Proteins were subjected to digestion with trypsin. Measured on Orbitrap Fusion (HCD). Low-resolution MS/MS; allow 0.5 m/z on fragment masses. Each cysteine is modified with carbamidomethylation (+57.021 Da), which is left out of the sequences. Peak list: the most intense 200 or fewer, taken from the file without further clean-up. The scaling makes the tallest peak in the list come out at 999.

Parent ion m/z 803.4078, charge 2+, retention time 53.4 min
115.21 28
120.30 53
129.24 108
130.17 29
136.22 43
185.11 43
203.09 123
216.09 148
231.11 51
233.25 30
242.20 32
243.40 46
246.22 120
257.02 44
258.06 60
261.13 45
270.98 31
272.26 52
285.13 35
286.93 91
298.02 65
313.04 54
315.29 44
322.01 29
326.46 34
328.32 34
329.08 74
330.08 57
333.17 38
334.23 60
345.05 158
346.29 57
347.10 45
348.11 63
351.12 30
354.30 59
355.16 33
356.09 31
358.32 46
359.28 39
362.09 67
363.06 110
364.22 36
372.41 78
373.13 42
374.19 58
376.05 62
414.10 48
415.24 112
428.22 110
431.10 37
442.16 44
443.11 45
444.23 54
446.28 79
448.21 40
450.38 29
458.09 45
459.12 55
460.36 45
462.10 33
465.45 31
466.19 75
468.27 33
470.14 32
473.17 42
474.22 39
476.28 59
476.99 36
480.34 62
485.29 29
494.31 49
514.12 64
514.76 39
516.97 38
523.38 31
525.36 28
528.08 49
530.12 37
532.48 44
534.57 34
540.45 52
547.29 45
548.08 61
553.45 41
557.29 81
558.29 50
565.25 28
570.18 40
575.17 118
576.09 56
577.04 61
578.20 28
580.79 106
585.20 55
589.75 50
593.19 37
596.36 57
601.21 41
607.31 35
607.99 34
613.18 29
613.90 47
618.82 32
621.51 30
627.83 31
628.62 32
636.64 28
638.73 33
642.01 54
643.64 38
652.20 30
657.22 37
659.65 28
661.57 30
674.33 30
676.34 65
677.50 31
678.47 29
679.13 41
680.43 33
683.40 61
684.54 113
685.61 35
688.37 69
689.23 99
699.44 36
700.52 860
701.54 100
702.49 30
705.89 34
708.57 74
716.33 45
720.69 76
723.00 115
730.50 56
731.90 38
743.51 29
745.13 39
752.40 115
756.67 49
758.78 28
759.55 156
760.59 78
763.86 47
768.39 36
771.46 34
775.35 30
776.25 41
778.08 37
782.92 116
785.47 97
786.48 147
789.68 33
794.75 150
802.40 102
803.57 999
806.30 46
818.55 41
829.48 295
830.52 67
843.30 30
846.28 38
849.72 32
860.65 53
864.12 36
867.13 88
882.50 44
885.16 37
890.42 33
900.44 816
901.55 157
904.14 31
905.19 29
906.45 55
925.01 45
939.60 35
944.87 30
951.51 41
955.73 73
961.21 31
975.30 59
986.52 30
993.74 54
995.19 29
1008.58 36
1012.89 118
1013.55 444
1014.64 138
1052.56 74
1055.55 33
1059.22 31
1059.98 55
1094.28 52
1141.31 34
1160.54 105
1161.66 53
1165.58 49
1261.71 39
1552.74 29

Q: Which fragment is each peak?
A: 246.22 [y2], 374.19 [y4], 700.52 [y8], 829.48 [y9], 415.24 [y9++], 900.44 [y10], 1013.55 [y11], 1160.54 [y12], 580.79 [y12++], 231.11 [b2], 345.05 [b3], 446.28 [b4], 906.45 [b8], 444.23 [y5-NH3], 683.40 [y8-NH3], 882.50 [y10-H2O], 428.22 [b4-H2O], 575.17 [b5-H2O], 689.23 [b6-NH3], 759.55 [b7-H2O], 986.52 [b9-NH3], 203.09 [a2], 794.75 [p-H2O++], 576.09 [b5-H2O M+1], 701.54 [y8 M+1], 760.59 [b7-H2O M+1], 830.52 [y9 M+1], 901.55 [y10 M+1], 1014.64 [y11 M+1], 1161.66 [y12 M+1]

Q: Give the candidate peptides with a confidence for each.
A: VMNTFIAEPAASGAAR
Assignment confidence: confident
Alternative assignments: n/a